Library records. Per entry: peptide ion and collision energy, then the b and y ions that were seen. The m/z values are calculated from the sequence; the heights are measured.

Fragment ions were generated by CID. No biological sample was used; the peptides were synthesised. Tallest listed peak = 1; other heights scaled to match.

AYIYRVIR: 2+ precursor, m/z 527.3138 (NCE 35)
(175.119 | 0.43) <y(1)>
(235.108 | 0.39) <b(2)>
(272.190 | 0.04) <y(4) 2+>
(288.203 | 0.08) <y(2)>
(348.192 | 0.11) <b(3)>
(353.722 | 0.07) <y(5) 2+>
(387.271 | 0.22) <y(3)>
(410.264 | 0.12) <y(6) 2+>
(491.795 | 0.11) <y(7) 2+>
(543.373 | 0.03) <y(4)>
(667.356 | 0.16) <b(5)>
(706.436 | 0.10) <y(5)>
(766.425 | 0.25) <b(6)>
(819.520 | 0.07) <y(6)>
(879.509 | 1.00) <b(7)>

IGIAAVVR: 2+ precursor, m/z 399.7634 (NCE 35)
(171.113 | 0.14) <b(2)>
(175.119 | 0.13) <y(1)>
(222.650 | 0.02) <y(4) 2+>
(258.169 | 0.02) <y(5) 2+>
(274.187 | 0.12) <y(2)>
(284.197 | 0.23) <b(3)>
(314.711 | 0.41) <y(6) 2+>
(343.221 | 0.05) <y(7) 2+>
(355.234 | 0.27) <b(4)>
(373.256 | 0.28) <y(3)>
(426.271 | 0.11) <b(5)>
(444.293 | 0.56) <y(4)>
(515.330 | 1.00) <y(5)>
(525.340 | 0.11) <b(6)>
(624.408 | 0.04) <b(7)>
(628.414 | 0.30) <y(6)>
(685.436 | 0.34) <y(7)>

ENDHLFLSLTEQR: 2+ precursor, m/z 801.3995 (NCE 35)
(303.178 | 0.12) <y(2)>
(432.220 | 0.05) <y(3)>
(478.727 | 0.21) <b(8) 2+>
(496.179 | 0.09) <b(4)>
(533.268 | 0.16) <y(4)>
(609.263 | 0.23) <b(5)>
(622.343 | 0.19) <y(10) 2+>
(646.352 | 0.14) <y(5)>
(679.857 | 0.07) <y(11) 2+>
(733.384 | 0.60) <y(6)>
(736.878 | 0.09) <y(12) 2+>
(756.331 | 0.19) <b(6)>
(846.468 | 0.49) <y(7)>
(869.415 | 0.19) <b(7)>
(956.447 | 0.05) <b(8)>
(993.536 | 1.00) <y(8)>
(1069.531 | 0.05) <b(9)>
(1106.620 | 0.35) <y(9)>
(1243.679 | 0.02) <y(10)>
(1299.622 | 0.05) <b(11)>

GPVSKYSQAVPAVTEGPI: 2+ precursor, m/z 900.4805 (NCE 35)
(286.176 | 0.02) <y(3)>
(516.266 | 0.08) <y(5)>
(615.335 | 0.03) <y(6)>
(632.340 | 0.01) <b(6)>
(719.372 | 0.01) <b(7)>
(757.896 | 0.03) <b(15) 2+>
(783.425 | 0.87) <y(8)>
(786.407 | 0.03) <b(16) 2+>
(834.933 | 0.02) <b(17) 2+>
(847.431 | 0.06) <b(8)>
(871.970 | 0.02) <y(17) 2+>
(882.493 | 0.12) <y(9)>
(918.468 | 0.06) <b(9)>
(953.530 | 0.03) <y(10)>
(1017.536 | 1.00) <b(10)>
(1081.589 | 0.01) <y(11)>
(1114.589 | 0.01) <b(11)>
(1168.621 | 0.02) <y(12)>
(1185.626 | 0.03) <b(12)>
(1284.695 | 0.14) <b(13)>
(1385.742 | 0.02) <b(14)>
(1514.785 | 0.02) <b(15)>
(1571.806 | 0.03) <b(16)>

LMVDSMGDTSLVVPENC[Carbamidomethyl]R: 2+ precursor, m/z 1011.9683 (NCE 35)
(449.193 | 0.02) <y(3)>
(578.235 | 0.02) <y(4)>
(675.288 | 1.00) <y(5)>
(677.300 | 0.18) <b(6)>
(774.356 | 0.31) <y(6)>
(849.348 | 0.02) <b(8)>
(873.425 | 0.07) <y(7)>
(950.396 | 0.02) <b(9)>
(986.509 | 0.04) <y(8)>
(1037.428 | 0.01) <b(10)>
(1073.541 | 0.03) <y(9)>
(1150.512 | 0.05) <b(11)>
(1174.589 | 0.02) <y(10)>
(1249.580 | 0.21) <b(12)>
(1289.615 | 0.01) <y(11)>
(1346.637 | 0.05) <y(12)>
(1348.649 | 0.50) <b(13)>
(1564.709 | 0.01) <y(14)>

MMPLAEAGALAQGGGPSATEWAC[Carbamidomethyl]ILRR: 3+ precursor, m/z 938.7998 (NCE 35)
(544.262 | 0.10) <b(5)>
(673.305 | 0.10) <b(6)>
(730.377 | 0.14) <y(12) 2+>
(744.342 | 0.19) <b(7)>
(758.888 | 0.29) <y(13) 2+>
(787.399 | 0.29) <y(14) 2+>
(788.456 | 0.24) <y(6)>
(801.363 | 0.05) <b(8)>
(815.910 | 0.81) <y(15) 2+>
(872.400 | 0.19) <b(9)>
(879.939 | 0.67) <y(16) 2+>
(915.457 | 0.95) <y(17) 2+>
(971.999 | 0.67) <y(18) 2+>
(974.535 | 0.10) <y(7)>
(985.485 | 0.19) <b(10)>
(1007.518 | 0.24) <y(19) 2+>
(1036.029 | 1.00) <y(20) 2+>
(1056.522 | 0.19) <b(11)>
(1071.547 | 0.52) <y(21) 2+>
(1136.069 | 0.48) <y(22) 2+>
(1171.587 | 0.33) <y(23) 2+>
(1184.580 | 0.10) <b(12)>
(1241.602 | 0.05) <b(13)>
(1276.656 | 0.95) <y(25) 2+>
(1298.623 | 0.05) <b(14)>

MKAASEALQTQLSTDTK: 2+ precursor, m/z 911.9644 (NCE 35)
(260.143 | 0.03) <b(2)>
(331.180 | 0.07) <b(3)>
(363.187 | 0.07) <y(3)>
(402.217 | 0.11) <b(4)>
(464.235 | 0.13) <y(4)>
(489.249 | 0.06) <b(5)>
(511.262 | 0.01) <y(9) 2+>
(516.263 | 0.03) <b(10) 2+>
(551.267 | 0.52) <y(5)>
(603.322 | 0.01) <y(11) 2+>
(618.292 | 0.27) <b(6)>
(636.834 | 0.02) <b(12) 2+>
(664.351 | 0.40) <y(6)>
(689.329 | 0.29) <b(7)>
(730.874 | 0.04) <b(14) 2+>
(746.878 | 0.02) <y(14) 2+>
(788.388 | 0.07) <b(15) 2+>
(792.410 | 0.26) <y(7)>
(802.413 | 0.58) <b(8)>
(838.912 | 0.09) <b(16) 2+>
(846.444 | 0.18) <y(16) 2+>
(893.457 | 1.00) <y(8)>
(930.471 | 0.38) <b(9)>
(1021.516 | 0.65) <y(9)>
(1031.519 | 0.24) <b(10)>
(1134.600 | 0.70) <y(10)>
(1159.578 | 0.28) <b(11)>
(1205.637 | 0.70) <y(11)>
(1272.662 | 0.48) <b(12)>
(1334.680 | 0.27) <y(12)>
(1359.694 | 0.20) <b(13)>
(1421.712 | 0.41) <y(13)>
(1460.741 | 0.07) <b(14)>
(1492.749 | 0.24) <y(14)>
(1563.786 | 0.43) <y(15)>
(1575.768 | 0.56) <b(15)>
(1676.816 | 0.04) <b(16)>

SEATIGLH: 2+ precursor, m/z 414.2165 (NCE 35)
(156.077 | 0.02) <y(1)>
(217.082 | 0.59) <b(2)>
(269.161 | 0.02) <y(2)>
(270.661 | 0.01) <y(5) 2+>
(288.119 | 0.15) <b(3)>
(306.179 | 0.02) <y(6) 2+>
(326.182 | 0.22) <y(3)>
(370.701 | 0.01) <y(7) 2+>
(389.167 | 0.09) <b(4)>
(439.266 | 0.17) <y(4)>
(502.251 | 0.07) <b(5)>
(540.314 | 0.27) <y(5)>
(611.351 | 1.00) <y(6)>